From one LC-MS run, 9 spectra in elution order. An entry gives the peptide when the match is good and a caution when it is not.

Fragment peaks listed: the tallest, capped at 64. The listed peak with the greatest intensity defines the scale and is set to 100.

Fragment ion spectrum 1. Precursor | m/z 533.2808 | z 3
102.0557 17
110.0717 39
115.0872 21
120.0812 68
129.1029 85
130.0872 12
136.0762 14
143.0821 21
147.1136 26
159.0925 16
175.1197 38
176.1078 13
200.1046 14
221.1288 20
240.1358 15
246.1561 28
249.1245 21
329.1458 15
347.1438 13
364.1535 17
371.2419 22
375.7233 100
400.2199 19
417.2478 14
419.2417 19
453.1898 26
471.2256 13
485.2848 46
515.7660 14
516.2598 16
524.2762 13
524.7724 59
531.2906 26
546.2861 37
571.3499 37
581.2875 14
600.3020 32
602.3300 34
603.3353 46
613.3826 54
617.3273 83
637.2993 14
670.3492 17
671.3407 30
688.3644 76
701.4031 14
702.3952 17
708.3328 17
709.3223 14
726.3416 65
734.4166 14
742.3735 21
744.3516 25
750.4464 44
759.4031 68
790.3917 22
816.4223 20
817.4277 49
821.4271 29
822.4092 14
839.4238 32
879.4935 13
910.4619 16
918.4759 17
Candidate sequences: no reliable match

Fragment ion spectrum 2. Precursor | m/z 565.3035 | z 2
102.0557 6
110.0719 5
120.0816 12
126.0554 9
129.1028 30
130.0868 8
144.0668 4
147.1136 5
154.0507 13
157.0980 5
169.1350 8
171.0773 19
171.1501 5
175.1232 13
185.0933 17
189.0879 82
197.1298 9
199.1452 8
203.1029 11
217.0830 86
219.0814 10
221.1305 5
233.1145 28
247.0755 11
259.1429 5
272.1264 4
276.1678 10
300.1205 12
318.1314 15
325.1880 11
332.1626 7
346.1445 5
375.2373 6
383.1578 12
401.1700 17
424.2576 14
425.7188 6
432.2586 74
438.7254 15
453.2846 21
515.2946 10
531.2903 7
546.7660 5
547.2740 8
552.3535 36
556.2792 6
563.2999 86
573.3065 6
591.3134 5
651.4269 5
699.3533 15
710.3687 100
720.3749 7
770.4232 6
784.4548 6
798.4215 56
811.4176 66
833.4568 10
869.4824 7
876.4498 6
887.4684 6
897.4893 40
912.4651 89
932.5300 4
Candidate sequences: {"DMVKPGAVVVD": "likely, 65%"}
Fragment annotation:
  219.0814 a2
  233.1145 y2
  247.0755 b2
  346.1445 b3
  699.3533 b7
  770.4232 a8
  784.4548 y8
  798.4215 b8
  897.4893 b9

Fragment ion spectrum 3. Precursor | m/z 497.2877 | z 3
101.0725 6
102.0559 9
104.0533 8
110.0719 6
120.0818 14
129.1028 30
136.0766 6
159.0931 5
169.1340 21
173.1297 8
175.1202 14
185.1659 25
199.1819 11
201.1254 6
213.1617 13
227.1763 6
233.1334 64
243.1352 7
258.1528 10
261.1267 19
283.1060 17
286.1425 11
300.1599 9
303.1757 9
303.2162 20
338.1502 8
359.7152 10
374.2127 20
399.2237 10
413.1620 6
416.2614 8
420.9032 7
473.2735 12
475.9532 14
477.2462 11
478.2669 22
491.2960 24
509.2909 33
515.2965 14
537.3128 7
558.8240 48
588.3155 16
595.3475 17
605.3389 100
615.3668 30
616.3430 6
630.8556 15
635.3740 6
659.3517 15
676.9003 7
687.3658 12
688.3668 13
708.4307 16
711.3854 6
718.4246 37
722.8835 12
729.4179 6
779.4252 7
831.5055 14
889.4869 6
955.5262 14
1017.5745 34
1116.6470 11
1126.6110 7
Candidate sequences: {"M(+15.99)IIVGELINSTRK": "very likely, 85%"}
Formula: C64H116N18O20S
Mass error: +5.3 ppm
Fragment annotation:
  102.0559 Imm-E
  104.0533 Imm-M
  129.1028 y1-H2O
  185.1659 int IV-CO
  199.1819 int II-CO
  213.1617 int IV
  227.1763 int II
  233.1334 a2
  243.1352 int EL
  261.1267 b2
  286.1425 int VGE
  303.1757 y5 2+
  303.2162 y2
  359.7152 y6 2+
  374.2127 b3
  399.2237 int IVGE
  416.2614 y7 2+
  475.9532 parent-CH4SO 3+
  491.2960 y4
  509.2909 y9 2+
  558.8240 y10 2+
  588.3155 y5-NH3
  595.3475 b6-CH4SO
  605.3389 y5
  615.3668 y11 2+
  659.3517 b6
  708.4307 b7-CH4SO
  718.4246 y6
  831.5055 y7
  1017.5745 y9
  1116.6470 y10

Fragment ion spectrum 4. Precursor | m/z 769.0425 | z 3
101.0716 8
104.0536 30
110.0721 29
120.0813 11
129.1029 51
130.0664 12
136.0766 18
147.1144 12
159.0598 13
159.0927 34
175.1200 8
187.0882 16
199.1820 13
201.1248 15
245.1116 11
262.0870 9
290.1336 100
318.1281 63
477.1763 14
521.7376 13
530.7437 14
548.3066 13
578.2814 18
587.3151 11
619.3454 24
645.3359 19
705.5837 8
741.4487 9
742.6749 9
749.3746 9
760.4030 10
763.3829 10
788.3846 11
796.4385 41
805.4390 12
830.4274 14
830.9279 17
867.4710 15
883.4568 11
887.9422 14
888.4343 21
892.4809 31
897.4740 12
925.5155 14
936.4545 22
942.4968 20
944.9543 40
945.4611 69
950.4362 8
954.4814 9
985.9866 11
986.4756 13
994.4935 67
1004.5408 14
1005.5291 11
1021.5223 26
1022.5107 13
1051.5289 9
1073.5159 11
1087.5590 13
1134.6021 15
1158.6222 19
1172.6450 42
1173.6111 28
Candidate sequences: {"MWVNDYN(-17.03)NLPAHAPFGGYKK": "long shot, 20%", "MWVNDYNN(-17.03)LPAHAPFGGYKK": "long shot, 20%"}
Fragment annotation for the first candidate:
  104.0536 Imm-M
  110.0721 Imm-H
  120.0813 Imm-F
  129.1029 y1-H2O
  136.0766 Imm-Y
  147.1144 y1
  159.0927 Imm-W
  290.1336 a2
  318.1281 b2
  796.4385 y7
  830.4274 y15 2+
  830.9279 y15 2+ isotope
  867.4710 y8
  887.9422 y16 2+
  936.4545 y17-NH3 2+
  944.9543 y17 2+
  945.4611 y17 2+ isotope
  985.9866 y18-NH3 2+
  994.4935 y18 2+
  1004.5408 y9
  1172.6450 y11

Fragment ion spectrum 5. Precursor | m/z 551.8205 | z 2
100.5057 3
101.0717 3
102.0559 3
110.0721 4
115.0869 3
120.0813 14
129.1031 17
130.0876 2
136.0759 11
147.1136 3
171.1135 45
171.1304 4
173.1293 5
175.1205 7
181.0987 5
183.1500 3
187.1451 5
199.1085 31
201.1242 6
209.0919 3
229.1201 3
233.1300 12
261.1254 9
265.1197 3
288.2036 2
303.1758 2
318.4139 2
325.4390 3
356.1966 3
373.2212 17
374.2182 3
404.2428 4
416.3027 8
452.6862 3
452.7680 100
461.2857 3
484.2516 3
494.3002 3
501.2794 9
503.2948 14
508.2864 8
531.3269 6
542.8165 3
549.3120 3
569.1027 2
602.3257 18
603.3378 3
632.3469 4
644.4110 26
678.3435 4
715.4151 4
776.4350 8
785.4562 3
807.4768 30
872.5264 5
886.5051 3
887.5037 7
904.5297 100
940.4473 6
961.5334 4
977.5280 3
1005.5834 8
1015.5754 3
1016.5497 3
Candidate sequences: {"PTPYLDRLK": "near certain, 99%"}
Formula: C51H83N13O14
Mass error: +7.4 ppm
Fragment annotation:
  129.1031 y1-H2O
  130.0876 y1-NH3
  136.0759 Imm-Y
  147.1136 y1
  171.1135 a2
  181.0987 b2-H2O
  199.1085 b2
  201.1242 int LD-CO
  229.1201 int LD
  233.1300 int PY-CO
  261.1254 int PY
  404.2428 y6 2+
  416.3027 y3
  452.7680 y7 2+
  503.2948 y8 2+
  531.3269 y4
  542.8165 parent-H2O 2+
  644.4110 y5
  807.4768 y6
  887.5037 y7-NH3
  904.5297 y7
  1005.5834 y8

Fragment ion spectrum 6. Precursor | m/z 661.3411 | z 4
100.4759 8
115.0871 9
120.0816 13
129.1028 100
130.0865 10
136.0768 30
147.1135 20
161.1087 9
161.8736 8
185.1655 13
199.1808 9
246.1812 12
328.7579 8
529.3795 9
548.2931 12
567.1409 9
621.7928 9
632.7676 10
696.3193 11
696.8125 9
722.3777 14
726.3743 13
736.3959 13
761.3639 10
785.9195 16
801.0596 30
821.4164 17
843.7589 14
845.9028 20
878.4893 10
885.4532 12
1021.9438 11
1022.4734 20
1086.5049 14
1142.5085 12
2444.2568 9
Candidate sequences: {"IKGTNPDLIWLPGYYNDDGLIVK with a calcium ion in place of two protons (+37.947 Da) (unlocalised)": "toss-up, 40%"}
Fragment annotation:
  129.1028 y1-H2O
  130.0865 y1-NH3
  136.0768 Imm-Y
  147.1135 y1
  246.1812 y2
  529.3795 y5
  696.3193 y12 2+
  726.3743 b7
  843.7589 y22 3+
  845.9028 y14 2+

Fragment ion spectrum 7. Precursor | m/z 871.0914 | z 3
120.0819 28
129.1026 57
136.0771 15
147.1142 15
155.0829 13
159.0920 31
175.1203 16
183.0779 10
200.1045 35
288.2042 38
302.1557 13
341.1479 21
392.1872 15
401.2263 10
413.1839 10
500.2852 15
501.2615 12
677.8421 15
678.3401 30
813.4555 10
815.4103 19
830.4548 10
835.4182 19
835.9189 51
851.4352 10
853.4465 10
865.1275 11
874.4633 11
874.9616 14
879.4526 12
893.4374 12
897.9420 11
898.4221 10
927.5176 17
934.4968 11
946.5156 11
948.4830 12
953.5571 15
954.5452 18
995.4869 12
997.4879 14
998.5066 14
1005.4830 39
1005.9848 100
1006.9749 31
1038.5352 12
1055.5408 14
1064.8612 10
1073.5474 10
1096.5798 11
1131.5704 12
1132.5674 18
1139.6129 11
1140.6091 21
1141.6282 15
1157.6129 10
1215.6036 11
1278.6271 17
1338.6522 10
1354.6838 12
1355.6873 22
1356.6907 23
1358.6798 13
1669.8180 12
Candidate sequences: {"AQMGLVPQDPFFFHDTVYNNLR with an M+2 precursor": "toss-up, 40%", "AQMGLVPQ(+0.98)DPFFFHDTVYNNLR with an M+1 precursor": "long shot, 30%", "AQMGLVPQDPFFFHDTVYNN(+0.98)LR with an M+1 precursor": "long shot, 15%"}
Fragment annotation for the first candidate:
  120.0819 Imm-F
  136.0771 Imm-Y
  175.1203 y1
  183.0779 b2-NH3
  200.1045 b2
  288.2042 y2
  302.1557 int MGL
  341.1479 int PQD
  401.2263 int MGLV
  835.4182 y13 2+
  835.9189 y13 2+ isotope
  1005.4830 y16 2+
  1005.9848 y16 2+ isotope
  1131.5704 y9
  1132.5674 y9 isotope
  1278.6271 y10
  1669.8180 y13

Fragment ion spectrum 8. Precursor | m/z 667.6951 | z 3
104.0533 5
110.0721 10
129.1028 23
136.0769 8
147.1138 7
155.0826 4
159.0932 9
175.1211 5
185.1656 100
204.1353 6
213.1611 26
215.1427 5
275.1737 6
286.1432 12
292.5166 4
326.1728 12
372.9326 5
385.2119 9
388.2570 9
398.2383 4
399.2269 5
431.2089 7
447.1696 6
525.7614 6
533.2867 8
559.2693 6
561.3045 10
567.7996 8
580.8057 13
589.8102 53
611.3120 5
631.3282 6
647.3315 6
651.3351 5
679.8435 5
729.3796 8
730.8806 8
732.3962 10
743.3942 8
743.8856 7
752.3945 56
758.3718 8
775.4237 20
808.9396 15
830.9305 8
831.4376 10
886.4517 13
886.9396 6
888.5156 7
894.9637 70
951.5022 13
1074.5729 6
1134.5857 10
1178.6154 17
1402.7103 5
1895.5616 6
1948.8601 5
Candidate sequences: {"VIGDIPLDPLVVTQDLAGK, carrying a calcium ion in place of two protons (+37.947 Da) at an undetermined site": "very likely, 90%"}
Fragment annotation:
  129.1028 y1-H2O
  147.1138 y1
  185.1656 a2
  204.1353 y2
  213.1611 b2
  275.1737 y3
  286.1432 int IGD
  326.1728 int DIP
  385.2119 b4
  388.2570 y4
  399.2269 int IGDI
  580.8057 y11-H2O 2+
  589.8102 y11 2+
  647.3315 y12 2+
  743.3942 y14-H2O 2+
  743.8856 y14-NH3 2+
  752.3945 y14 2+
  808.9396 y15 2+
  886.4517 y17-NH3 2+
  894.9637 y17 2+
  951.5022 y18 2+
  1178.6154 y11

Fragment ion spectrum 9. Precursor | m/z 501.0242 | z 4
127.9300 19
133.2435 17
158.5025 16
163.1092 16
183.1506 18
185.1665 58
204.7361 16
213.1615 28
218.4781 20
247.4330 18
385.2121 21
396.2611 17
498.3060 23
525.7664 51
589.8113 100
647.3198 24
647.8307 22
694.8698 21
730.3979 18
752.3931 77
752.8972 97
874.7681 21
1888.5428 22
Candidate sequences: {"VIGDIPLDPLVVTQDLAGK with a calcium ion in place of two protons (+37.947 Da) (unlocalised)": "toss-up, 40%"}
Fragment annotation:
  185.1665 a2
  213.1615 b2
  385.2121 b4
  589.8113 y11 2+
  647.3198 y12 2+
  694.8698 y13-H2O 2+
  752.3931 y14 2+
  752.8972 y14 2+ isotope

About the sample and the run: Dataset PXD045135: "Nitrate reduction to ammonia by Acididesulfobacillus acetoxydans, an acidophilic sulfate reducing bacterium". The specimen is from Acididesulfobacillus acetoxydans. The sample: strain: DSM 29876; material: cells; medium: anoxic basal medium with glycerol and yeast extract; time: mid-exponential phase; treatment: nitrate as electron acceptor (20 mM nitrate). Proteolysis was carried out with trypsin. Acquisition details: instrument Orbitrap Exploris 480, fragmentation HCD.